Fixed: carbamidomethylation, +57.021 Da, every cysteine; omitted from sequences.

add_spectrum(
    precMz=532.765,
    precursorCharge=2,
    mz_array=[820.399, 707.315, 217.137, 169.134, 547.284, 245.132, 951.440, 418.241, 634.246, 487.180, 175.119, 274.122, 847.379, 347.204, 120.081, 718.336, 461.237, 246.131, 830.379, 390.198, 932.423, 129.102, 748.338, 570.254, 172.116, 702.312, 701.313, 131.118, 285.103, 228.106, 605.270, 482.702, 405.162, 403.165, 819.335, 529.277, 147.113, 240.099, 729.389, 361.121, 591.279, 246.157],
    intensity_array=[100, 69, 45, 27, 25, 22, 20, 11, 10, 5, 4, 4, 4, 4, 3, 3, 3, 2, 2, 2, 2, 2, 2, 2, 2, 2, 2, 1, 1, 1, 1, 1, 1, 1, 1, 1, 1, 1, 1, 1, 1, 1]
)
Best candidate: LMLCEATAR (confidence 0.99)
Chemical formula: C43H77N13O14S2 | Backbone bonds with an ion: 8 of 8 | Species: Trichoplusia ni | Precursor neutral mass: 1063.515 Da
Fragment matches:
175.119 → y1
217.137 → a2
245.132 → b2
246.157 → y2
274.122 → int. LC
347.204 → y3
361.121 → int. CEA
403.165 → int. LCE
405.162 → int. MLC
418.241 → y4
529.277 → y5-H2O
547.284 → y5
707.315 → y6
820.399 → y7
951.440 → y8

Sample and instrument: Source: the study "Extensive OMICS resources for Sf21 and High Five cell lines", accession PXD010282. The study's record names Spodoptera frugiperda and Trichoplusia ni. Recorded for this sample: strain: High Five; material: cells; extract: tryptic peptides, high pH reversed-phase prefractionated; method: MaxQuant Andromeda peak list, HCD FTMS. Protease for the digest: trypsin. Multiply charged fragments may be listed at their singly charged m/z, since the data were charge-deconvoluted.